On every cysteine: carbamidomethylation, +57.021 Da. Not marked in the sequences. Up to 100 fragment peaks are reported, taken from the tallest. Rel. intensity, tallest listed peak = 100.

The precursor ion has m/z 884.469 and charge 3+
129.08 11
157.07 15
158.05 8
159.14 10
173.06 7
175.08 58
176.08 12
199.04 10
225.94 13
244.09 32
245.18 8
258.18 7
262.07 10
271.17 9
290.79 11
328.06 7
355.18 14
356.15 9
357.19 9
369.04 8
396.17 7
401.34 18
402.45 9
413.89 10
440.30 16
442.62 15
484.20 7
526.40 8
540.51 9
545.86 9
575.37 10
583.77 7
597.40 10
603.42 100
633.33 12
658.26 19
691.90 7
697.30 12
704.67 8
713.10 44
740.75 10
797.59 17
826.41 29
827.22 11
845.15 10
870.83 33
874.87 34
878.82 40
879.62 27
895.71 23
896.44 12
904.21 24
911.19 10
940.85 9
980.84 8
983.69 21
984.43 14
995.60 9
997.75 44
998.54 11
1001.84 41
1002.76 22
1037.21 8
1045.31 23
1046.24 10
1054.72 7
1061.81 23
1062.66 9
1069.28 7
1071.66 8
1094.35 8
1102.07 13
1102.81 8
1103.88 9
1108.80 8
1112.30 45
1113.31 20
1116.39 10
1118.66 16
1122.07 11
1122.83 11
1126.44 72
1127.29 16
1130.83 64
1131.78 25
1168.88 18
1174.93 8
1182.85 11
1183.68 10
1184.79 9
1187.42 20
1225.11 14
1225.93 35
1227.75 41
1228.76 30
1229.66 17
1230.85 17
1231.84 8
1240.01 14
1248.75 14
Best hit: SSSLGNSPDRGPLRPFVPEQELLR (confidence 0.99)
PTMs: none
Explained intensity: 40%
Bond coverage: 10 of 23
Protein's organism: Rattus norvegicus
Observed mass: 2650.385 Da
Matched peaks: b2-H2O or y1-H2O at 157.07, y1 or b2 at 175.08, b3-H2O at 244.09, b3 at 262.07, y3 at 401.34, y15+++ at 603.42, b7 at 633.33, b14++ at 713.10, y13++ or y21+++ at 797.59, precursor-H2O+++ at 878.82, y15++ at 904.21, y8 at 983.69, b19++ at 997.75, b20++ at 1061.81, b21++ at 1126.44, y9 at 1130.83, y9 M+1 at 1131.78, b22++ at 1182.85, y10 at 1227.75, y10 M+1 at 1228.76

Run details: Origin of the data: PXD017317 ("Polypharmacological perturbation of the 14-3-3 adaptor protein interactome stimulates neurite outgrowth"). Organism of origin: Rattus norvegicus. Sample details: material: cortical neuron lysate; time: 7 days in vitro; extract: GST-14-3-3 epsilon pull-down. Proteins were digested with trypsin. Instrument = Orbitrap Fusion. The fragment scans are low resolution (about ±0.5 m/z).